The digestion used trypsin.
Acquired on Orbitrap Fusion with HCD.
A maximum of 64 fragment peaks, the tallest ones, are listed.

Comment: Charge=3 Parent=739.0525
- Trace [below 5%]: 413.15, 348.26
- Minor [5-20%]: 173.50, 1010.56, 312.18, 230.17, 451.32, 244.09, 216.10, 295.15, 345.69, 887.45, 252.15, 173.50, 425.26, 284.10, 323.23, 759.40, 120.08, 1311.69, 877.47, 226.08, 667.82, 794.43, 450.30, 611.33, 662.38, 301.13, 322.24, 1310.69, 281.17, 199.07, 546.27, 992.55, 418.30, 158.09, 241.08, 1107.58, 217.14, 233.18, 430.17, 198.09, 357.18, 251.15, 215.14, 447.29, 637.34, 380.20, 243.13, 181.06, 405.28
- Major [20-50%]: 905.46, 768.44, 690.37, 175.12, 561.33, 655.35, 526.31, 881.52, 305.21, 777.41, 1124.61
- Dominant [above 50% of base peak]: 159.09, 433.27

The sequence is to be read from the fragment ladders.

Precursor m/z = 739.0525, charge = 3+, neutral mass = 2214.136 Da.

y-ion series, C-terminus onward, starting at 19.018 (water plus a proton):
y1 175.12: +156.10 = R
y2 312.18: +137.06 = H
y3 425.26: +113.08 = L/I
y4 526.31: +101.05 = T
y5 655.35: +129.04 = E
y6 768.44: +113.09 = L/I
y7 881.52: +113.08 = L/I
y8 1010.56: +129.04 = E
y9 1124.61: +114.05 = N
y10 1310.69: +186.08 = W
MH+ - last y ion: 904.45 = a stretch that the mass alone does not identify

b series | from N-terminus | start H+ (1.007):
b1 433.27: +432.26 = Q with the terminal +304.21
b2 561.33: +128.06 = Q
b3 690.37: +129.04 = E
b4 777.41: +87.04 = S
b5 905.46: +128.05 = Q

matched_peptide = [TMTpro]-QQESQWNELLETLHR; calculated_mass = 2214.135 Da. Caveat: nothing in these steps tells L from I.

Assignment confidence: confident
Identified fragments:
175.12: y1
312.18: y2
425.26: y3
526.31: y4
655.35: y5
768.44: y6
881.52: y7
1010.56: y8
1124.61: y9
1310.69: y10
433.27: b1
561.33: b2
690.37: b3
777.41: b4
905.46: b5
158.09: y1-NH3
295.15: y2-NH3
637.34: y5-H2O
992.55: y8-H2O
1107.58: y9-NH3
759.40: b4-H2O
887.45: b5-H2O
405.28: a1
662.38: a3
877.47: a5
198.09: int SQ-H2O
215.14: int TL
216.10: int SQ
226.08: int NE-H2O
243.13: int EL
244.09: int NE
251.15: int LH
301.13: int WN
357.18: int NEL
430.17: int WNE
159.09: imm(W)
305.21: cleaved tag
1311.69: y10 13C